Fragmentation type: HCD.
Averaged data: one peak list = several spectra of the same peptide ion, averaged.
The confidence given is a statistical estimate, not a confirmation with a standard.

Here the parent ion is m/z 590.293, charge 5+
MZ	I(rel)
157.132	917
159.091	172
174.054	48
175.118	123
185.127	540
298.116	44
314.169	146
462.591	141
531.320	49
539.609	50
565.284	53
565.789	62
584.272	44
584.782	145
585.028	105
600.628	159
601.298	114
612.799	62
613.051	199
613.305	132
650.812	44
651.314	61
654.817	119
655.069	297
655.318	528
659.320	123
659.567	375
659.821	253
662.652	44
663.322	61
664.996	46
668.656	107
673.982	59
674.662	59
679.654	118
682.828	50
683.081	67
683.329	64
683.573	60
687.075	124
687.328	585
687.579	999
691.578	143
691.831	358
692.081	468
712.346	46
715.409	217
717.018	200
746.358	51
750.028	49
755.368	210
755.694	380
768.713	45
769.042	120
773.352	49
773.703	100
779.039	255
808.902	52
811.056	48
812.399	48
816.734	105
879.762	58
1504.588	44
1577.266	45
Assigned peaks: y1 at 175.118; y4 at 531.320; y6 at 715.409; y9 2+ at 565.284; y16 3+ at 717.018; y17 3+ at 755.368; y18 3+ at 779.039; y19 3+ at 816.734; b2 at 185.127; b3 at 314.169; a2 at 157.132; imm(W) at 159.091; y9 2+ M+1 at 565.789; y17 3+ M+1 at 755.694
Possible peptides:
1. ALEWLADIW[+15.9949]WDDK[+15.9949]K[+15.9949]HYNPSLKDR | 30%
2. ALEWLADIWW[+15.9949]DDK[+15.9949]K[+15.9949]HYNPSLKDR | 30%
3. ALEW[+15.9949]LADIWWDDK[+15.9949]K[+15.9949]HYNPSLKDR | 20%